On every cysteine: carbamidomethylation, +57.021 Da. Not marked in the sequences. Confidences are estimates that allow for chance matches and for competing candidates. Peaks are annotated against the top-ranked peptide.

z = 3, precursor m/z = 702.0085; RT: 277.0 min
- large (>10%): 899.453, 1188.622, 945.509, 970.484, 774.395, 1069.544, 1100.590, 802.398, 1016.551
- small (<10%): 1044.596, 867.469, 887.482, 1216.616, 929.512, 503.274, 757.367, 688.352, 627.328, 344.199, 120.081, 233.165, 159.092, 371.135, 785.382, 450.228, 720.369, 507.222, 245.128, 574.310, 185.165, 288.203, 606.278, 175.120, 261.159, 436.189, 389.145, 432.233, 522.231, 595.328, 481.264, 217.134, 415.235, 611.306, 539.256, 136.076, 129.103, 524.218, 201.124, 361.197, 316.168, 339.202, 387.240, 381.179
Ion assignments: y1 175.120; y2 361.197; y3 432.233; y4 503.274; y5 574.310; y6 688.352; y7 802.398; y8 899.453; y8^2 450.228; y9 970.484; y10 1069.544; y11 1216.616; b3 389.145; y7-NH3 785.382; b3-H2O 371.135; internal-SL 201.124; internal-PF-CO 217.134; internal-PF 245.128; internal-APF 316.168; internal-PFV 344.199; internal-APFV 415.235; internal-PNNAAA 539.256; immonium F 120.081; immonium W 159.092
Matches:
#1 DSWMSLAPFVAPNNAAAWR 99%
Monoisotopic mass: 2102.9996 Da; Precursor mass error: +1.9 ppm; Bond coverage: 12 of 18; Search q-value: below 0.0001; Precursor neutral mass: 2103.004 Da
Probably mixed in: FIFTLVGGHISPLLVACEK [z=3] - b2 261.159; y3 436.189; y4 507.222; y8 929.512; y9 1016.551

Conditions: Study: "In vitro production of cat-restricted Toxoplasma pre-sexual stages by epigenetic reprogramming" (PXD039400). Species listed for the study: Homo sapiens and Toxoplasma gondii RH. Sample details: strain: RH AP2XII-1 mAID / AP2XI-2 mAID; material: infected human foreskin fibroblast cells; genotype: AP2XII-1 and AP2XI-2 conditional double knockdown (auxin-inducible degron); treatment: indole-3-acetic acid (AP2 depletion); time: 48 h; medium: DMEM with 10% fetal bovine serum. The digest was prepared with trypsin. The spectra were recorded on Q Exactive HF.